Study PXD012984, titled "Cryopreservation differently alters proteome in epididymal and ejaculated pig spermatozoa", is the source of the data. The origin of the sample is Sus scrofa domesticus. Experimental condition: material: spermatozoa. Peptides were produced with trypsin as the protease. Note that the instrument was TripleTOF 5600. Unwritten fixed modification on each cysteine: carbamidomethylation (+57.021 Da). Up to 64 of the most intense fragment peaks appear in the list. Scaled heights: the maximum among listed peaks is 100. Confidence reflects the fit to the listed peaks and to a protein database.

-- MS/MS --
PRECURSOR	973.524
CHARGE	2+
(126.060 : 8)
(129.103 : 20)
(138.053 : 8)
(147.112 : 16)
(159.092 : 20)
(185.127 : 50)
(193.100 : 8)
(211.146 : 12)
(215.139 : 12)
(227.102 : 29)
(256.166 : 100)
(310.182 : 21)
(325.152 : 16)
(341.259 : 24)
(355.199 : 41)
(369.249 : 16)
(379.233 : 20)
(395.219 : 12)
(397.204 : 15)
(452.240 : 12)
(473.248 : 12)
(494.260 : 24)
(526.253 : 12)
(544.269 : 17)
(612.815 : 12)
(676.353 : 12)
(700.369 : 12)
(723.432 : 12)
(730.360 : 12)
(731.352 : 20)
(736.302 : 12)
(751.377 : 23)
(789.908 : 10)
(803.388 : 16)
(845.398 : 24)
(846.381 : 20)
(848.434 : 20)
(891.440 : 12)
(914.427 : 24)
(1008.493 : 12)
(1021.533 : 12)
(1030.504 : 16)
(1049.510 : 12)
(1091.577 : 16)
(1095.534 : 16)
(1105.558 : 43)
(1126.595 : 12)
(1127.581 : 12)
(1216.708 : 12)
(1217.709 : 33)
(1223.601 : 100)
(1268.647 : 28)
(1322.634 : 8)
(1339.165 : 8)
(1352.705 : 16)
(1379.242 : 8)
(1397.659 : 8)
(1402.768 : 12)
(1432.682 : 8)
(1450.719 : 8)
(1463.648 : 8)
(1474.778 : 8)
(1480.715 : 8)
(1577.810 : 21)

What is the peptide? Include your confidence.
LAALPEKPPAIDWAYYK
Confidence in the match: 99%

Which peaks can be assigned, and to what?
129.103: y1-H2O+
147.112: y1+
159.092: W immonium
185.127: b2+
256.166: b3+
310.182: y2+
355.199: int PEK
369.249: b4+
379.233: int PPAI
473.248: y3+
494.260: int PPAID
544.269: y4+
676.353: y11++
723.432: b7+
730.360: y5+
845.398: y6+
1216.708: b12+
1223.601: y10+
1402.768: b13+
1577.810: y13+

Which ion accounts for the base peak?
Peak m/z 256.166 -> b3+: the first 3 residues (LAA), charge 1+.

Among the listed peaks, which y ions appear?
y1, y2, y3, y4, y5, y6, y10, y11 and y13.